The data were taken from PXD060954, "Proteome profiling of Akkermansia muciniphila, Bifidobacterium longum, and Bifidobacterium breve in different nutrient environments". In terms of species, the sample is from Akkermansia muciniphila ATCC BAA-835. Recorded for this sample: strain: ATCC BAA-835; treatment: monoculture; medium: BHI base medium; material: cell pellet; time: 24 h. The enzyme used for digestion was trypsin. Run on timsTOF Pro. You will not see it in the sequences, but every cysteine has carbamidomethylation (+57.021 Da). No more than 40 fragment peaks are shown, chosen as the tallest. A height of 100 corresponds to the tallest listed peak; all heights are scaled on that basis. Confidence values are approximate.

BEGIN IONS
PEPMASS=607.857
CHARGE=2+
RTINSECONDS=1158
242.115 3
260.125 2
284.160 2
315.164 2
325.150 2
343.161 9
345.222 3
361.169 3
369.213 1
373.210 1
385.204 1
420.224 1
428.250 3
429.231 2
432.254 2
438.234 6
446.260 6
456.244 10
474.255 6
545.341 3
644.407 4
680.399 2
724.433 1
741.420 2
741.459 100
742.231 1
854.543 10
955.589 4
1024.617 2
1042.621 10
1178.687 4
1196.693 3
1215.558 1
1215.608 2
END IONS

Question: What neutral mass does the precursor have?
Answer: The neutral mass is 1213.699 Da, from (m/z − 1.00728) × 2.

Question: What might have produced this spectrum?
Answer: TASTLPVISGLR (prob. 0.99)

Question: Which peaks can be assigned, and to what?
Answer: b3-H2O (242.115); b3 (260.125); b4-H2O (343.161); y3 (345.222); b4 (361.169); int ASTL (373.210); y4 (432.254); a5 (446.260); b5-H2O (456.244); b5 (474.255); y5 (545.341); y6 (644.407); y7-NH3 (724.433); y7 (741.459); y8 (854.543); y9 (955.589); y10-H2O (1024.617); y10 (1042.621)

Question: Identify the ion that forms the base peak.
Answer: That peak, m/z 741.459, is y7: the last 7 residues (PVISGLR), charge 1+.

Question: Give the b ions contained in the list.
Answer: b3, b4 and b5.

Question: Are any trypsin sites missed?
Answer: No, none.